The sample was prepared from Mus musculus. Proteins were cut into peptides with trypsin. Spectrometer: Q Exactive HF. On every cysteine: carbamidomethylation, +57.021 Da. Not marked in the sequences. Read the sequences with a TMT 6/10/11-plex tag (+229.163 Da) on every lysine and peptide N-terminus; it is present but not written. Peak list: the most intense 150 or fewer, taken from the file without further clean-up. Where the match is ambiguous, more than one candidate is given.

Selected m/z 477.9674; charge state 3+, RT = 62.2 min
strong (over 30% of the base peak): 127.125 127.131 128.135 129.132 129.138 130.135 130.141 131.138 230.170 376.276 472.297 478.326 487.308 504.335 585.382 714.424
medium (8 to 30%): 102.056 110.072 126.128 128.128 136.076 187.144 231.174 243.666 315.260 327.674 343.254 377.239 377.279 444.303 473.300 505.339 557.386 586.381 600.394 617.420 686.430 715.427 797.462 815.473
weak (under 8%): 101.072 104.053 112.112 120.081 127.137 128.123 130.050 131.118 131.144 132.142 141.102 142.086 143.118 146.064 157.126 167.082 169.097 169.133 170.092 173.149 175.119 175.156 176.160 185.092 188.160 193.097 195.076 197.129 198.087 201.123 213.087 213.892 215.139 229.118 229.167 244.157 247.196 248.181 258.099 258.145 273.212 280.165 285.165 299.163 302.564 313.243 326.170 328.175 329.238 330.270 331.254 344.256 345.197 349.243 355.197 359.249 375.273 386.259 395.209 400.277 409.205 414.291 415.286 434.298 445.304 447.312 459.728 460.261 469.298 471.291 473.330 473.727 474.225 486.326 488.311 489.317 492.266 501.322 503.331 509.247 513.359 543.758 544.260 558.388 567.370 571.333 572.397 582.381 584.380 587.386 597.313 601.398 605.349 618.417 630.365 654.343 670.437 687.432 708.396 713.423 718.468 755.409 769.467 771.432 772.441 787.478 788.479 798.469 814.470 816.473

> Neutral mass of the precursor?
1430.880 Da, where the mass equals 3 times (m/z − 1.00728).

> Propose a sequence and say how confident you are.
  IEIETLQK: 99%

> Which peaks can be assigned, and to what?
376.276 y1 +K | 504.335 y2 +Q | 617.420 y3 +L | 718.468 y4 +T | 343.254 b1 +I | 472.297 b2 +E | 585.382 b3 +I | 714.424 b4 +E | 815.473 b5 +T | 359.249 y1-NH3 | 486.326 y2-H2O | 487.308 y2-NH3 | 244.157 y2-NH3++ | 600.394 y3-NH3 | 567.370 b3-H2O | 797.462 b5-H2O | 315.260 a1 | 444.303 a2 | 557.386 a3 | 686.430 a4 | 787.478 a5 | 187.144 int TL-CO | 197.129 int TL-H2O | 215.139 int TL | 101.072 imm Q | 102.056 imm E | 230.170 whole tag | 126.128 reporter ion | 127.125 reporter ion | 127.131 reporter ion | 127.137 reporter ion | 128.123 reporter ion | 128.128 reporter ion | 128.135 reporter ion | 129.132 reporter ion | 129.138 reporter ion | 130.135 reporter ion | 130.141 reporter ion | 131.138 reporter ion | 131.144 reporter ion | 132.142 reporter ion iso1 | 231.174 whole tag iso1 | 344.256 b1 iso1 | 377.279 y1 iso1 | 445.304 a2 iso1 | 473.300 b2 iso1 | 488.311 y2-NH3 iso1 | 489.317 y2-NH3 iso2 | 505.339 y2 iso1 | 558.388 a3 iso1 | 586.381 b3 iso1 | 587.386 b3 iso2 | 601.398 y3-NH3 iso1 | 687.432 a4 iso1 | 715.427 b4 iso1 | 788.479 a5 iso1 | 798.469 b5-H2O iso1 | 816.473 b5 iso1

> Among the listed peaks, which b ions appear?
b1, b2, b3, b4 and b5.

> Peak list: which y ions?
y1, y2, y3 and y4.

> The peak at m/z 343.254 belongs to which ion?
The peak at m/z 343.254 belongs to b1, i.e. the first residue (I), charge 1+.

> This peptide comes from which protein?
DnaJ homolog subfamily C member 1 (Dnajc1, Q61712), residues 263 to 270.